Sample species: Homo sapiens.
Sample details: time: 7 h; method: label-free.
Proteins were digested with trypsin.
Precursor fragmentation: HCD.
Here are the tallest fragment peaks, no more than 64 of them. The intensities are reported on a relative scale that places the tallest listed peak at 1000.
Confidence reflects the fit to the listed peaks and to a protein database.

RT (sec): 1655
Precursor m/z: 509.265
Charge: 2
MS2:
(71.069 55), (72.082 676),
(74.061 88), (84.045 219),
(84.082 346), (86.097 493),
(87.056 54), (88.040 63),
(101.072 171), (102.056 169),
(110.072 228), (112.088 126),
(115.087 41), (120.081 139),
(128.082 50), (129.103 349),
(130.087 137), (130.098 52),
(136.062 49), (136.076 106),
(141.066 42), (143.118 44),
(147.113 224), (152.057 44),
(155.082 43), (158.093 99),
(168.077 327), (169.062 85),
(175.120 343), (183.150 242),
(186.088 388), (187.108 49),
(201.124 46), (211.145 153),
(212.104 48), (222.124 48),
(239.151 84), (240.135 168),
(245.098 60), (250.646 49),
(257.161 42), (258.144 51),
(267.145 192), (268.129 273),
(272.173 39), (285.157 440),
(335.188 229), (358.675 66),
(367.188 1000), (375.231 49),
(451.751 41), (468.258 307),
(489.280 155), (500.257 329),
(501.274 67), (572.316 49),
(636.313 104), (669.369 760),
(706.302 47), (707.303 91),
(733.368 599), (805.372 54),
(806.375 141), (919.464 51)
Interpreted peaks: 175.120 (y(1)), 489.280 (y(4)), 636.313 (y(5)), 733.368 (y(6)), 367.188 (y(6) 2+), 186.088 (b(2)), 285.157 (b(3)), 572.316 (y(5)-CH4SO), 669.369 (y(6)-CH4SO), 335.188 (y(6)-CH4SO 2+), 358.675 (y(6)-NH3 2+), 168.077 (b(2)-H2O), 169.062 (b(2)-NH3), 267.145 (b(3)-H2O), 268.129 (b(3)-NH3), 101.072 (a(1)), 158.093 (a(2)), 257.161 (a(3)), 500.257 (precursor-H2O 2+), 201.124 (SL internal), 245.098 (PM[Oxidation] internal), 72.082 (Imm-V), 84.045 (Imm-Q-NH3), 86.097 (Imm-L/I), 87.056 (Imm-N), 112.088 (Imm-R-NH3)
Putative peptide: QGVPM[Oxidation]NSLR
Probability correct: 90%
Chemical formula: C41H72N14O14S
Theoretical neutral mass: 1016.5073 Da
Share of listed intensity explained: 64%
Measured neutral mass: 1016.515 Da